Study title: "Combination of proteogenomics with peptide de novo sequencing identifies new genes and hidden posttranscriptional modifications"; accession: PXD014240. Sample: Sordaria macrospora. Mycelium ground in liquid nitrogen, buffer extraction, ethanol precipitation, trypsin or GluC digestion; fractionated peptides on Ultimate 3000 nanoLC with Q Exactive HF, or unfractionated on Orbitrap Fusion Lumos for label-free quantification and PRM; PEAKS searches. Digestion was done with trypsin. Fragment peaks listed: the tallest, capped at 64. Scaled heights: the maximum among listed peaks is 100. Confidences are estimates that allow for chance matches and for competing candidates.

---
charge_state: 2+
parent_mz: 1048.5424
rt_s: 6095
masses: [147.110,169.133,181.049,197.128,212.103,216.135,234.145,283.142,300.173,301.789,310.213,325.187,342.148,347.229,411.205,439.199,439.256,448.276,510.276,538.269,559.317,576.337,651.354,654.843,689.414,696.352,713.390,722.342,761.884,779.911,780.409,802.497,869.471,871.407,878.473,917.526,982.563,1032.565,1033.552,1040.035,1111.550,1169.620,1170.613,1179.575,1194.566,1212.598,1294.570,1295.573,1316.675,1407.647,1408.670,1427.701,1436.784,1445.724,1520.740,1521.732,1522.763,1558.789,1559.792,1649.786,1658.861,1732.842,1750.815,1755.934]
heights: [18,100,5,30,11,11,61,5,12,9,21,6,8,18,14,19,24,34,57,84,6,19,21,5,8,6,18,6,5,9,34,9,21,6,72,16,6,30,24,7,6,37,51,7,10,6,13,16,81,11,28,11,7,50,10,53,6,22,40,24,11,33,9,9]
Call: [Gln->pyro-Glu]-QVMPVIEFHDDLLQTISK
Reliability: firm
Mods: cyclisation to pyroglutamate on the N-terminus | Formula: C95H150N22O29S | Precursor error: +2.0 ppm | Cleavages seen: 15 of 17 | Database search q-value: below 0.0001 | Precursor neutral mass: 2095.070 Da
Marked peaks:
* 147.110 = y1
* 169.133 = PV-CO internal
* 197.128 = PV internal
* 216.135 = y2-H2O
* 234.145 = y2
* 310.213 = PVI internal
* 342.148 = b3
* 347.229 = y3
* 411.205 = a4
* 439.199 = b4
* 439.256 = PVIE internal
* 448.276 = y4
* 510.276 = a5
* 538.269 = b5
* 559.317 = y5-NH3
* 576.337 = y5
* 651.354 = b6
* 689.414 = y6
* 779.911 = y13²⁺
* 780.409 = b7
* 802.497 = y7
* 869.471 = y15-NH3²⁺
* 917.526 = y8
* 1032.565 = y9
* 1040.035 = precursor-NH3²⁺
* 1169.620 = y10
* 1170.613 = y10 13C
* 1294.570 = b11
* 1295.573 = b11 13C
* 1316.675 = y11
* 1407.647 = b12
* 1427.701 = y12-H2O
* 1445.724 = y12
* 1520.740 = b13
* 1558.789 = y13
* 1559.792 = y13 13C
* 1732.842 = b15-NH3